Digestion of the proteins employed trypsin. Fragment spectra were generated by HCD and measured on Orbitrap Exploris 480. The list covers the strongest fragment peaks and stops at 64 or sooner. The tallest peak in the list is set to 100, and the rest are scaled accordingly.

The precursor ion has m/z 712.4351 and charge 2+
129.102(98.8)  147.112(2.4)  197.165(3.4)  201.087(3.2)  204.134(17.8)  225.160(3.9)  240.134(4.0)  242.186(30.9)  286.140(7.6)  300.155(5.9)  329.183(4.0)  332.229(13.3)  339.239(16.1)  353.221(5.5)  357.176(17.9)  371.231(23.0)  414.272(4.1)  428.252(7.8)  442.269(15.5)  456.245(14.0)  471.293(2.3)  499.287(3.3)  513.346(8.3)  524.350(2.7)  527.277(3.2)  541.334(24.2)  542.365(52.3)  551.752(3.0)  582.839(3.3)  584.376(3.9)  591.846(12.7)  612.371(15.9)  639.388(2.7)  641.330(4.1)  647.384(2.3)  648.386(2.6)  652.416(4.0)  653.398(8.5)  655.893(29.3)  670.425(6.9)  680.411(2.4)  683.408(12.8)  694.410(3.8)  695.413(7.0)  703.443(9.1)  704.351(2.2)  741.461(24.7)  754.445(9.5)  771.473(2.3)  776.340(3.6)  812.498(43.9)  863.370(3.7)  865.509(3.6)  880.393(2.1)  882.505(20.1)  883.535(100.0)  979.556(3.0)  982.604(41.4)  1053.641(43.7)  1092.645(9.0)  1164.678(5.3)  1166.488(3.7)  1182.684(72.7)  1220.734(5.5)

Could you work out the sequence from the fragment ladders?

The precursor sits at m/z 712.4351 with charge 2+, so the neutral mass is 1422.856 Da.

For the y series, read from the C-terminus and start from water plus a proton (19.018):
y1 147.112: +128.094 = K
y2 204.134: +57.022 = G
y3 332.229: +128.095 = K
y5 542.365: +210.136 = perhaps L/I + P (order unknown)
y6 670.425: +128.060 = Q
y7 741.461: +71.036 = A
y8 812.498: +71.037 = A
y9 883.535: +71.037 = A
y10 982.604: +99.069 = V
y11 1053.641: +71.037 = A
y12 1182.684: +129.043 = E
Going from the last y ion to the whole peptide (MH+): 241.18 = perhaps K + L/I (order unknown)

b series, read from the N-terminus, starting from a proton (1.007):
b2 242.186: +241.179 = perhaps K + L/I (order unknown)
b3 371.231: +129.045 = E
b4 442.269: +71.038 = A
b5 541.334: +99.065 = V
b6 612.371: +71.037 = A
b7 683.408: +71.037 = A
b8 754.445: +71.037 = A
b9 882.505: +128.060 = Q
b10 979.556: +97.051 = P
b11 1092.645: +113.089 = L/I
b12 1220.734: +128.089 = K
Last b ion to MH+ minus water: 185.12 = perhaps G + K (order unknown)

So far the sequence reads [241.179]EAVAAAQPLKGK, with masses in place of the unread parts. L stands for leucine or isoleucine, which have the same mass.

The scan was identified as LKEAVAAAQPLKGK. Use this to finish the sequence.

241.179: LK, 241.179 by calculation
Peptide mass: 1422.856 Da (calculated).

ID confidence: 0.99
Fragment annotation: y1-18 (129.102) | y1 (147.112) | internal EA (201.087) | y2 (204.134) | b2-17 (225.160) | b2 (242.186) | internal EAV (300.155) | internal KEA (329.183) | y3 (332.229) | internal PLK (339.239) | b3-18 (353.221) | b3 (371.231) | a4 (414.272) | internal KEAV (428.252) | b4 (442.269) | b5 (541.334) | y5 (542.365) | y12-18^2 (582.839) | a6 (584.376) | y12^2 (591.846) | b6 (612.371) | b13^2 (639.388) | y13-17^2 (647.384) | y6-17 (653.398) | y13^2 (655.893) | y6 (670.425) | b7 (683.408) | y7 (741.461) | b8 (754.445) | y8 (812.498) | b9 (882.505) | y9 (883.535) | b10 (979.556) | y10 (982.604) | y11 (1053.641) | b11 (1092.645) | y12-18 (1164.678) | y12 (1182.684) | b12 (1220.734)